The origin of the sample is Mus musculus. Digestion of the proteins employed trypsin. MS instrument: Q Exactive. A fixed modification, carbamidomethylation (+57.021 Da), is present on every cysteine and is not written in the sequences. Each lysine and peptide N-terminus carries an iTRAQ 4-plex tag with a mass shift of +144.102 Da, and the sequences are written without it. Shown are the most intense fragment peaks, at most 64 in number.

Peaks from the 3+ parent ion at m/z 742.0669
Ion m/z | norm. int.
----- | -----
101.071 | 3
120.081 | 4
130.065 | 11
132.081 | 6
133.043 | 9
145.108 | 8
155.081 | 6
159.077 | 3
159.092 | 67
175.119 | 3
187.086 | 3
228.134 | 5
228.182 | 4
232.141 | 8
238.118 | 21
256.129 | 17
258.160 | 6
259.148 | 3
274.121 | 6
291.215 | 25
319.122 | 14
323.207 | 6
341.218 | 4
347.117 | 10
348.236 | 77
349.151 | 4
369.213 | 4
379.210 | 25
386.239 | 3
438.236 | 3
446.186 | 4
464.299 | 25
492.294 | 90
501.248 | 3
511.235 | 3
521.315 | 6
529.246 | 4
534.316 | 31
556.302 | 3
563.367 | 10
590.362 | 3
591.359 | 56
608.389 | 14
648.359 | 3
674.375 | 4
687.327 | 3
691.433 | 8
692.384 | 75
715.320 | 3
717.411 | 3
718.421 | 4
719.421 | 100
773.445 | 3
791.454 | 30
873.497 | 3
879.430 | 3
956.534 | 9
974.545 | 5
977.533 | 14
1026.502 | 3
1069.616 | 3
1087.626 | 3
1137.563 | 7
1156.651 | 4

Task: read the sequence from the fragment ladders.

The 3+ precursor ion, m/z 742.0669, has neutral mass 2223.179 Da.

y-ion ladder, read starting at the C-terminus, from H2O plus a proton (19.018):
y1 291.215: +272.197 = K(+144.10)
y2 348.236: +57.021 = G
y3 534.316: +186.080 = W
y5 692.384: +158.068 = a gap, perhaps A + S, or G + T
y6 791.454: +99.070 = V
y7 977.533: +186.079 = W
y8 1137.563: +160.030 = C(+57.02)
Subtract the last y ion from the whole peptide (MH+): 1086.62 = an open gap

b ions: N-terminus first, starting mass one proton (1.007):
b1 232.141: +231.134 = S with the terminal +144.10
b2 379.210: +147.069 = F
b3 492.294: +113.084 = L/I
b4 591.359: +99.065 = V
b5 719.421: +128.062 = Q
b7 873.497: +154.076 = a gap, perhaps G + P
b8 974.545: +101.048 = T
b9 1087.626: +113.081 = L/I

Together the steps give SFLVQ<gap 154.076>TLCWV<gap 158.068>WGK, with each open stretch written as its mass. Read L as L or I.

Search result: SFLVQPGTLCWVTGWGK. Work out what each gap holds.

PG accounts for the 154.076 gap (calc. 154.074).
TG accounts for the 158.068 gap (calc. 158.069).
Its calculated mass is 2223.175 Da, and the precursor gives 2223.179.

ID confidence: 0.99
Peak assignments: immonium Q (101.071), immonium F (120.081), immonium C(cam) (133.043), tag ion (145.108), PG internal (155.081), GT internal (159.077), immonium W (159.092), VQ internal (228.134), b1 (232.141), PGT-H2O internal (238.118), PGT internal (256.129), y3-NH3 2+ (259.148), LC internal (274.121), y1 (291.215), CW-CO internal (319.122), LVQ internal (341.218), CW internal (347.117), y2 (348.236), PGTL internal (369.213), b2 (379.210), CWV internal (446.186), a3 (464.299), b3 (492.294), PGTLC internal (529.246), y3 (534.316), a4 (563.367), b4 (591.359), y5-H2O (674.375), y5 (692.384), PGTLCW internal (715.320), b5 (719.421), y6-H2O (773.445), y6 (791.454), b7 (873.497), b8-H2O (956.534), b8 (974.545), y7 (977.533), b9-H2O (1069.616), b9 (1087.626), y8 (1137.563)